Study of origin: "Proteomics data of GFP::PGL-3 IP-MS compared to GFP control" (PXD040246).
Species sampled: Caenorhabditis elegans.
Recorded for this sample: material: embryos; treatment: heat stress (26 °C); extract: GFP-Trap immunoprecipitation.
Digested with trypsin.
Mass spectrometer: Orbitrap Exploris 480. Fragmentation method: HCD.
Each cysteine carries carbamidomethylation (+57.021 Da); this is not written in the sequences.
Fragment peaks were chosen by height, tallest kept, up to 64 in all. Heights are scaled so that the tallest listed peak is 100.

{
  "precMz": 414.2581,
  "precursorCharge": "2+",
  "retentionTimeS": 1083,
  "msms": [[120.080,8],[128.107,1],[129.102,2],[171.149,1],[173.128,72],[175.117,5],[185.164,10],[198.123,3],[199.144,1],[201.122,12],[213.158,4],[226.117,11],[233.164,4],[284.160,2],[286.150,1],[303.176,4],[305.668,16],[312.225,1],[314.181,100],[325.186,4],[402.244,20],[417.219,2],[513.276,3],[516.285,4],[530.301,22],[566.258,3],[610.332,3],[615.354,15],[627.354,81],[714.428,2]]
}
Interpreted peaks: y1 +R at 175.117 | y3 +QN at 417.219 | y4 +V at 516.285 | y5 +V at 615.354 | y6 +V at 714.428 | b2 +LV at 213.158 | b3 +V at 312.225 | a2 at 185.164
First choice: LVVVQNR
Match probability: 85%
Could also be: LVVVNQR, 5%
These differ by one swap of neighbours.
PTMs: none; Theoretical neutral mass: 826.5025 Da; From protein: ANK_REP_REGION domain-containing protein (CELE_F45F2.10, Q22974); Protein's organism: Caenorhabditis elegans; Order not fixed by the main ion series: Q5-N6